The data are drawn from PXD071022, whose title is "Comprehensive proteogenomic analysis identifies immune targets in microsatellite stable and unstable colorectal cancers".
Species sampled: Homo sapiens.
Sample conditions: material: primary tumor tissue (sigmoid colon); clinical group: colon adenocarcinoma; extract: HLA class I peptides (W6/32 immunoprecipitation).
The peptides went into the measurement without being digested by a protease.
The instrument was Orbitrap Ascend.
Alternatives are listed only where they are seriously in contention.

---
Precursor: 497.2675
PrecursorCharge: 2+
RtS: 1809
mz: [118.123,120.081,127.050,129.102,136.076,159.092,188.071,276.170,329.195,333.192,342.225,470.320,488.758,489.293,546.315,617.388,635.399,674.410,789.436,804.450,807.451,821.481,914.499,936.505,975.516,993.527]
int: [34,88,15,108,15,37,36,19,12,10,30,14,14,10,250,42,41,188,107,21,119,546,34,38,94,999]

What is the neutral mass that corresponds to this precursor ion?
992.520 Da, from (m/z − 1.00728) × 2.

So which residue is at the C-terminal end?
W, tryptophan.

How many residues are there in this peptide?
8 amino acid residues.

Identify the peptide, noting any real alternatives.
{"GDFKGRKW": "secure"}

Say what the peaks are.
333.192 -> y2 +KW, 489.293 -> y3 +R, 546.315 -> y4 +G, 674.410 -> y5 +K, 821.481 -> y6 +F, 936.505 -> y7 +D, 789.436 -> b7, 329.195 -> y5-NH3^2+, 804.450 -> y6-NH3, 488.758 -> p-NH3^2+, 993.527 -> p, 276.170 -> int. FK, 342.225 -> int. KGR, 470.320 -> int. KGRK, 120.081 -> imm. F, 159.092 -> imm. W

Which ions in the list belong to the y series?
y2, y3, y4, y5, y6 and y7.

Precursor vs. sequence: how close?
Computed m/z 497.2669, giving +1.3 ppm error.

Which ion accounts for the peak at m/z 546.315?
m/z 546.315 represents y4, namely the last 4 residues (GRKW), charge 1+.